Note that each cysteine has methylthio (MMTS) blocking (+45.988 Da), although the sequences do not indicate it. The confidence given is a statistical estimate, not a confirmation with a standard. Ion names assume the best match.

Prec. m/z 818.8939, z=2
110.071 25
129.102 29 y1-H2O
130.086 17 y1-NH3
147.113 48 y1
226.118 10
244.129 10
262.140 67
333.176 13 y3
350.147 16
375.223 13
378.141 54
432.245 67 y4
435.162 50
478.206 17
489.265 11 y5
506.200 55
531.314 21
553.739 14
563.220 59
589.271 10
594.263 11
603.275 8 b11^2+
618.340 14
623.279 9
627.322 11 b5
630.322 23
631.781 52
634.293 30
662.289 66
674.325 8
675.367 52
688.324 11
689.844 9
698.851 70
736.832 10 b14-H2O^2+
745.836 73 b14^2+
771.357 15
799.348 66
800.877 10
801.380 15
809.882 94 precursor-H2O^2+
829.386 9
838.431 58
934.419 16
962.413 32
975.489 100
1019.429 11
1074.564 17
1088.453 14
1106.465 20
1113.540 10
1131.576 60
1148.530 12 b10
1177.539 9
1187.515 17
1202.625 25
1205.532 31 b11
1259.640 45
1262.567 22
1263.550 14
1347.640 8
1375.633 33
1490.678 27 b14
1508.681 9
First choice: RNQLDVSYGDGVGEK [0.60]

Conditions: Sample source (organism): Rattus norvegicus. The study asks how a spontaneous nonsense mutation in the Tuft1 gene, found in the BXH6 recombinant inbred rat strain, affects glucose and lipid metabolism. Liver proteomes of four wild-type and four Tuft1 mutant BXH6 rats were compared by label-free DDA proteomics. Recorded for this sample: strain: BXH6 recombinant inbred; material: liver; genotype: wild type. The proteins had been digested by trypsin. The measurements used Orbitrap Exploris 480 as the mass spectrometer and HCD for fragmentation.